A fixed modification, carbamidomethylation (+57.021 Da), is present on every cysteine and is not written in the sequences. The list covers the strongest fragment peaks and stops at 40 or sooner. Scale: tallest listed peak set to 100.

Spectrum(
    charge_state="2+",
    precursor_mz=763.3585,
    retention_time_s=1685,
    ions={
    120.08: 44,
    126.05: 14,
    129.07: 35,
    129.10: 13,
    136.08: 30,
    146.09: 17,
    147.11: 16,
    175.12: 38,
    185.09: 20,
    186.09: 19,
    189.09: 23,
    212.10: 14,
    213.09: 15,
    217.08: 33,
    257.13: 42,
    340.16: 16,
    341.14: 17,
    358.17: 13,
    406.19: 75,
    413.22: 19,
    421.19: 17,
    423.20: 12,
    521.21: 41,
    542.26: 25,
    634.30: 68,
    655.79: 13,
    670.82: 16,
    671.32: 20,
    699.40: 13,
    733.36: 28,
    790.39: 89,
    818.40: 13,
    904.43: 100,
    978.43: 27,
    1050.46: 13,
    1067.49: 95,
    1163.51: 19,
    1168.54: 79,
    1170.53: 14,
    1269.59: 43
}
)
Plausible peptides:
1. AGQTTYNGVIDCAR (prob. 99%)
Modified residues: only the fixed ones | Precursor error: +2.2 ppm | Precursor neutral mass: 1524.702 Da | Residues whose order the peaks leave open: A1-G2, C12-A13
Fragment matches: [(175.12, "y1"), (406.19, "y3"), (521.21, "y4"), (634.30, "y5"), (733.36, "y6"), (790.39, "y7"), (904.43, "y8"), (1067.49, "y9"), (1168.54, "y10"), (1269.59, "y11"), (129.07, "b2"), (257.13, "b3"), (358.17, "b4"), (1050.46, "y9-NH3"), (340.16, "b4-H2O"), (341.14, "b4-NH3"), (186.09, "int. GQ"), (136.08, "imm(Y)")]

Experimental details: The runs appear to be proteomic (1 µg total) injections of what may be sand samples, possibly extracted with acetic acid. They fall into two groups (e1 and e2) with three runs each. Enzymatic digestion was performed using trypsin. The fragmentation method was HCD.